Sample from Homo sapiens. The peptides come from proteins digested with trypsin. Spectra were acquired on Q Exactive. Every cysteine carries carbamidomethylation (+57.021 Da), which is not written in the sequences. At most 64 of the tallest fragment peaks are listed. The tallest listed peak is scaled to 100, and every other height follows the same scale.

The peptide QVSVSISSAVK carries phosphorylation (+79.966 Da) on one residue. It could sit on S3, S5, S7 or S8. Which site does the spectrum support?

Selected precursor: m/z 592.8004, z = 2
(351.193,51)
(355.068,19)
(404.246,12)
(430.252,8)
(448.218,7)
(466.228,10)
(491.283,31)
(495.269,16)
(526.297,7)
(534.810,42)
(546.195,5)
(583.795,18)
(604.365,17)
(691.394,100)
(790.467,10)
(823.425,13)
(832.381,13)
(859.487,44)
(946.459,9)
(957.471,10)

The modification is on S3: QVS[Phospho]VSISSAVK. Modification at S3 explains y7 at 691.394 and y8 at 790.467; modification at S5 does not. The assignment to S3 agrees with y5 at 491.283, y6 at 604.365 and y7 at 691.394, while the assignment to S7 does not. With the modification on S3 there is a fit to y5 at 491.283, y6 at 604.365 and y7 at 691.394; with it on S8 there is not.

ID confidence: 99%
Peak assignments:
  691.394 y7
  859.487 y9-H3PO4
  491.283 y5
  583.795 parent-H2O++
  604.365 y6
  404.246 y4
  957.471 y9
  790.467 y8
  430.252 y9-H3PO4++